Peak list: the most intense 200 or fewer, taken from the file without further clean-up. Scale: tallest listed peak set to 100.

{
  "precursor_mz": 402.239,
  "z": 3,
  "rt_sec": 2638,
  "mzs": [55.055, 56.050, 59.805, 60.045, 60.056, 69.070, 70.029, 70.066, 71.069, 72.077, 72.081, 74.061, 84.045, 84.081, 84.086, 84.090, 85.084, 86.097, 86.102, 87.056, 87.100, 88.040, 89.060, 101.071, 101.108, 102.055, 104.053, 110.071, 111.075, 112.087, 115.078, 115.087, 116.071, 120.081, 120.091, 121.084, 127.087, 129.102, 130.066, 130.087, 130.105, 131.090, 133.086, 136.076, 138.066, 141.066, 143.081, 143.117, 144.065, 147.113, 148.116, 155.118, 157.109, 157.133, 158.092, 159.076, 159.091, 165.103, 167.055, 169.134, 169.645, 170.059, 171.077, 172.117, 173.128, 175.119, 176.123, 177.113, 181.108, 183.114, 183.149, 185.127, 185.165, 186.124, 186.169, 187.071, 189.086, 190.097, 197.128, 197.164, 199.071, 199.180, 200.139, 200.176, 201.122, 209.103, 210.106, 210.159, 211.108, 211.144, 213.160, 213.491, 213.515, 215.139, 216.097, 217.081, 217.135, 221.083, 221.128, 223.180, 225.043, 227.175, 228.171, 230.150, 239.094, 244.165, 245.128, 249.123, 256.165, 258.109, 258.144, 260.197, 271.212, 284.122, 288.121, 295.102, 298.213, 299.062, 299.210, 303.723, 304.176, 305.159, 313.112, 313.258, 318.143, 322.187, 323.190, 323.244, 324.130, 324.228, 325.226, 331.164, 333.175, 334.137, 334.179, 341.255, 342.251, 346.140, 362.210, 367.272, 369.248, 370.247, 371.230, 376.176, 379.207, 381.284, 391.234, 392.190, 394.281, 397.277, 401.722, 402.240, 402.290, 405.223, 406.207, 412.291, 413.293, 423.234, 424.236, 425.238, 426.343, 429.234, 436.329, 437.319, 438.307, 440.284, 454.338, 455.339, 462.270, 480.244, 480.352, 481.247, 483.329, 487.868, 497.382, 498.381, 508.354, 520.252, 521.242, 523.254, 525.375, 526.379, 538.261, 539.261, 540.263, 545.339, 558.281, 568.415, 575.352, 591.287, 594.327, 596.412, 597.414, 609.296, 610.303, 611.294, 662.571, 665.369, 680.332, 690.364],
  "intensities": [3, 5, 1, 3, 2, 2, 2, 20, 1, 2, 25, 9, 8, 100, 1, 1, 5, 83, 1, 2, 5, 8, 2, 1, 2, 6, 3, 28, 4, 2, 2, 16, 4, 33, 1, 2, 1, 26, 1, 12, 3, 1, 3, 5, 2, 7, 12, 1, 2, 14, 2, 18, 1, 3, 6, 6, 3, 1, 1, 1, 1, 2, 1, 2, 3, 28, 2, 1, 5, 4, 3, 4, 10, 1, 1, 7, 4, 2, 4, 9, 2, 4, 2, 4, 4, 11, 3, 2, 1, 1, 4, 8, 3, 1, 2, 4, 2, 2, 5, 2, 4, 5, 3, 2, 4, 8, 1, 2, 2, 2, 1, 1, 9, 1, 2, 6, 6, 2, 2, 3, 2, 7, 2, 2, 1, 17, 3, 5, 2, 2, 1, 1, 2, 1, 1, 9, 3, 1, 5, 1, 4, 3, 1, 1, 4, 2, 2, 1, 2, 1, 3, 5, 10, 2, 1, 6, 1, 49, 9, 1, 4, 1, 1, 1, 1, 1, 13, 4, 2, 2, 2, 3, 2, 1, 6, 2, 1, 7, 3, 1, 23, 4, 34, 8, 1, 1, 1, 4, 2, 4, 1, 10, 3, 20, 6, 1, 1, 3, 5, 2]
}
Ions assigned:
175.119 → y1
322.187 → y2
423.234 → y3
538.261 → y4
609.296 → y5
680.332 → y6
228.171 → b2
341.255 → b3
454.338 → b4
525.375 → b5
596.412 → b6
157.109 → y1-H2O
158.092 → y1-NH3
304.176 → y2-H2O
405.223 → y3-H2O
406.207 → y3-NH3
520.252 → y4-H2O
591.287 → y5-H2O
210.159 → b2-H2O
211.144 → b2-NH3
323.244 → b3-H2O
324.228 → b3-NH3
436.329 → b4-H2O
325.226 → b7-H2O(2+)
101.108 → a1
200.176 → a2
313.258 → a3
426.343 → a4
497.382 → a5
568.415 → a6
402.240 → p(3+)
115.087 → int AA-CO
143.081 → int AA
157.133 → int LA-CO
159.076 → int AD-CO
185.127 → int LA
185.165 → int VL-CO
187.071 → int AD
189.086 → int DT-CO
199.071 → int DT-H2O
199.180 → int LL-CO
213.160 → int VL
217.081 → int DT
221.128 → int TF-CO
227.175 → int LL
249.123 → int TF
256.165 → int LAA
258.109 → int AAD
288.121 → int ADT
298.213 → int LLA
369.248 → int LLAA
72.081 → immonium V
74.061 → immonium T
84.081 → immonium K-NH3
86.097 → immonium L/I
88.040 → immonium D
112.087 → immonium R-NH3
120.081 → immonium F
85.084 → immonium K-NH3 isotope
87.100 → immonium L/I isotope
121.084 → immonium F isotope
176.123 → y1 isotope
186.169 → int VL-CO isotope
323.190 → y2 isotope
424.236 → y3 isotope
425.238 → y3 2nd isotope
455.339 → b4 isotope
498.381 → a5 isotope
526.379 → b5 isotope
539.261 → y4 isotope
540.263 → y4 2nd isotope
597.414 → b6 isotope
610.303 → y5 isotope
Match: KVLLAAADTFR (confidence 0.99)
Modified residues: none | Theoretical neutral mass: 1203.6976 Da | Protein: Signal recognition particle receptor FtsY (ftsY, A0A3F3HDJ5) | Residues: 267-277 | Precursor neutral mass: 1203.695 Da

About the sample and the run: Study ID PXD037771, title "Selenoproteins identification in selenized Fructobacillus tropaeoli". Source species: Fructobacillus tropaeoli. Experimental condition: strain: CRL 2034; material: cell-free extract; medium: MRSf; time: 24 h growth; extract: size-exclusion chromatography selenium peak fraction, trypsin digest. Protein cleavage by trypsin. Mass spectrometer: Q Exactive HF. Fragmentation method: HCD.